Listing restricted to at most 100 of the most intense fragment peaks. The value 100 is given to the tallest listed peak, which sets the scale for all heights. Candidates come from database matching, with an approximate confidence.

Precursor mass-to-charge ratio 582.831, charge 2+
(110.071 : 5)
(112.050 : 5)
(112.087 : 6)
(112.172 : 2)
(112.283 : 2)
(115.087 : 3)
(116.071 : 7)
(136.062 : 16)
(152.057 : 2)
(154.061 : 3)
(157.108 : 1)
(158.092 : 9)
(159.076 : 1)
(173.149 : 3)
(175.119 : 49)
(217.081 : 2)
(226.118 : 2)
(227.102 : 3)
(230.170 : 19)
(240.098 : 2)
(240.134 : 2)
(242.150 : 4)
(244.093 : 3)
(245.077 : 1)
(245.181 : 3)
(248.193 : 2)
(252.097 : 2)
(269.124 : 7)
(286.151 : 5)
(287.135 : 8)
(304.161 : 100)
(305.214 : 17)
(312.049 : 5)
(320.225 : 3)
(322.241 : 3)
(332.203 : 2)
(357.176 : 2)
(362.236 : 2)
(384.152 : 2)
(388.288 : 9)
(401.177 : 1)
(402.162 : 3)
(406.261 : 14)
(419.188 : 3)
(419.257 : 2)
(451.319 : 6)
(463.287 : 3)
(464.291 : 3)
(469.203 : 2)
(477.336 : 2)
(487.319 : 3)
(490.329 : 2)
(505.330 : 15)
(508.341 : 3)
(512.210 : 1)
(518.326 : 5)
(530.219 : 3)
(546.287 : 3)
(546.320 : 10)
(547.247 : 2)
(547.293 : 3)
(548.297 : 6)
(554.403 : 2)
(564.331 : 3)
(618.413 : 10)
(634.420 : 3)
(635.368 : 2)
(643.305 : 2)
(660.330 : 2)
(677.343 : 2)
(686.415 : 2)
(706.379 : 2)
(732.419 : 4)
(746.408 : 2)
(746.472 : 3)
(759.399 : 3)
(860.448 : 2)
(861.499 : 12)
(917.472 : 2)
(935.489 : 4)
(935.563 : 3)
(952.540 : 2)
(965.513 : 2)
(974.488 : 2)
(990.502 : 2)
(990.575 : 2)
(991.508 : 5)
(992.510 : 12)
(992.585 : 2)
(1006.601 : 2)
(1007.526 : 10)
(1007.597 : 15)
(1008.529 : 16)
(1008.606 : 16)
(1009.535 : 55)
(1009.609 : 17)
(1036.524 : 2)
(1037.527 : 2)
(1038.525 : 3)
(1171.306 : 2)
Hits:
1) [+304.2071]-TVLQDER, 99%
Formula: C43[13C]7H86N12[15N]2O17; Calculated monoisotopic mass: 1163.6471 Da; Backbone bonds with an ion: 6 of 6; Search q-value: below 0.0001; Measured neutral mass: 1163.647 Da
Assignments:
304.161,y2
175.119,y1
305.214,cleaved tag
505.330,b2
406.261,b1
861.499,b5
618.413,b3
158.092,y1-NH3
287.135,y2-NH3
112.087,imm(R-NH3)
286.151,y2-H2O
487.319,b2-H2O
746.472,b4
419.188,y3
402.162,y3-NH3
759.399,y6
530.219,y4-NH3
643.305,y5-NH3
357.176,internal LQD
660.330,y5
547.247,y4
477.336,a2
401.177,y3-H2O
157.108,y1-H2O

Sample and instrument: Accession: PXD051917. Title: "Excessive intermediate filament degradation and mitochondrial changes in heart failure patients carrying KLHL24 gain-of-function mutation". Derived from Homo sapiens. Enzyme: trypsin. Instrument = Orbitrap Exploris 480; fragmentation = HCD.